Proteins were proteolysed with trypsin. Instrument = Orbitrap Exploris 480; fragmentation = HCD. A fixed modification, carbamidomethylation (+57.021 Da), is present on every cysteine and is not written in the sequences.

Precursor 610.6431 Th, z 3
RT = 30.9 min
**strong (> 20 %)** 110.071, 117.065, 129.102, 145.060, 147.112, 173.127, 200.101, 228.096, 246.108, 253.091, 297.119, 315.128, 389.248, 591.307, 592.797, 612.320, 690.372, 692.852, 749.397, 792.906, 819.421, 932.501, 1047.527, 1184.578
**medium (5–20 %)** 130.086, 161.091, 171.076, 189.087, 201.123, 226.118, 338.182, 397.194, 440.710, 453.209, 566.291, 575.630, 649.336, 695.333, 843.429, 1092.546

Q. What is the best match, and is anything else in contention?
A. SGTSISIHDIEVSDNKK
Assignment confidence: near certain

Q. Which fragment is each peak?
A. 110.071 = H immonium, 117.065 = a2, 129.102 = y1-H2O, 130.086 = y1-NH3, 145.060 = b2, 147.112 = y1, 161.091 = internal TS-CO, 171.076 = internal TS-H2O, 173.127 = internal SI-CO, 189.087 = internal TS, 201.123 = internal SI, 228.096 = b3-H2O, 246.108 = b3, 253.091 = internal HD, 315.128 = b4-H2O, 338.182 = internal SIH, 389.248 = y3, 440.710 = b9-H2O²⁺, 453.209 = internal SIHD, 591.307 = y5, 592.797 = y10²⁺, 649.336 = y11²⁺, 690.372 = y6, 692.852 = y12²⁺, 749.397 = y13²⁺, 792.906 = y14²⁺, 819.421 = y7, 843.429 = y15²⁺, 932.501 = y8, 1047.527 = y9, 1184.578 = y10

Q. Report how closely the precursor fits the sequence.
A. That is an error of -5.0 ppm, since the calculated m/z is 610.6462.

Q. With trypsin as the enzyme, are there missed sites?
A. The chain stayed uncut after K16, which makes 1.